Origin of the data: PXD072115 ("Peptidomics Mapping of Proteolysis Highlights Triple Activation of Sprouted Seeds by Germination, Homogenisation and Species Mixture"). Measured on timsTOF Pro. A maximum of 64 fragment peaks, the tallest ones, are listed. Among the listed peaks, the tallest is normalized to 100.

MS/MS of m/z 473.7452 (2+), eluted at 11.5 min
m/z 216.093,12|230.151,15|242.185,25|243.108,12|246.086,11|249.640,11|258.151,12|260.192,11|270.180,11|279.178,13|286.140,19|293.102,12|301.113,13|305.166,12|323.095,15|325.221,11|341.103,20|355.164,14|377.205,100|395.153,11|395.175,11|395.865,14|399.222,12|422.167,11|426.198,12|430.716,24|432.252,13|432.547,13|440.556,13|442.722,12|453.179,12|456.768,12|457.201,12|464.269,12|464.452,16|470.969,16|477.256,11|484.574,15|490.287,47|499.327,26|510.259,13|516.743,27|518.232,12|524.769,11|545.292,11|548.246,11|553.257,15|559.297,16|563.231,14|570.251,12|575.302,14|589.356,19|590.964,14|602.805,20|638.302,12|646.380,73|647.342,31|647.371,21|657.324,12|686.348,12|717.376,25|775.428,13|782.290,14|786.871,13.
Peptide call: GNEGVIKTE (99%)
Mods: none
Chemical formula: C39H67N11O16
Theoretical neutral mass: 945.4767 Da
Precursor error: -0.9 ppm
Explained intensity: 32%
Peptide ends: one end was not made by the enzyme
Residues the ladder does not order: G1-N2, K7-E9
Assigned peaks: y3 at 377.21 | y6 at 646.38 | y4 at 490.29 | b4-NH3 at 341.10 | y5 at 589.36 | int. EGV at 286.14 | b6-NH3 at 553.26 | y7 at 775.43 | b3 at 301.11 | b5 at 457.20 | int. EGVI at 399.22 | int. GVI at 270.18